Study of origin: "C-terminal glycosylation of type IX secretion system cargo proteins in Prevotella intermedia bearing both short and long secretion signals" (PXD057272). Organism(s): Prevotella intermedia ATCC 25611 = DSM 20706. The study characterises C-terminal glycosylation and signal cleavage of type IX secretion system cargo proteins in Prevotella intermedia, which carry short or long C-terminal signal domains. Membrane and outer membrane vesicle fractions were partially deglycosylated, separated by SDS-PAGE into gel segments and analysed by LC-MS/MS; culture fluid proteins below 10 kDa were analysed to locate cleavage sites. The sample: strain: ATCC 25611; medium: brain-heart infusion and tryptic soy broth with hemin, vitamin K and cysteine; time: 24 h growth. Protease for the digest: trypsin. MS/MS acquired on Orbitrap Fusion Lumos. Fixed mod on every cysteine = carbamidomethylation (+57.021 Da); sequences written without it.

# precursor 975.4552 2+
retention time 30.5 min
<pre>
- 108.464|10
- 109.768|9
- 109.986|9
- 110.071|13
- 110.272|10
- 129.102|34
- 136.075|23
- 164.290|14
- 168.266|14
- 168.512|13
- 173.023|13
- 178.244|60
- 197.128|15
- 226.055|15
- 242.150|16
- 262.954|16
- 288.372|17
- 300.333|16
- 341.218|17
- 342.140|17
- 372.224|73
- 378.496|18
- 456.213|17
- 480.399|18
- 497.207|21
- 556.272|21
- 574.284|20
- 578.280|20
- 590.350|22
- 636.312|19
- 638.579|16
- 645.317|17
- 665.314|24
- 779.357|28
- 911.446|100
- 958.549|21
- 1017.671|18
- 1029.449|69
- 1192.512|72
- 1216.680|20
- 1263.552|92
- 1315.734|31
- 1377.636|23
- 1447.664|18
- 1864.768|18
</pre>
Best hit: LTNSSAIAYSYNSSSADAK [90%]
Molecular formula: C82H128N22O33 | Calculated mass: 1948.9014 Da | Mass error: -2.9 ppm | Intensity explained: 37% | Bond coverage: 8 of 18 | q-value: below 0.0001 | Precursor neutral mass: 1948.896 Da | Residues the ladder does not order: L1-S5, S10-Y11, S14-K19
Peaks accounted for:
- y1-H2O, 129.102
- Y immonium, 136.075
- b2-H2O, 197.128
- b6-H2O, 556.272
- b6, 574.284
- y6, 578.280
- y7, 665.314
- y8, 779.357
- y10, 1029.449
- y11, 1192.512
- y12, 1263.552
- y14, 1447.664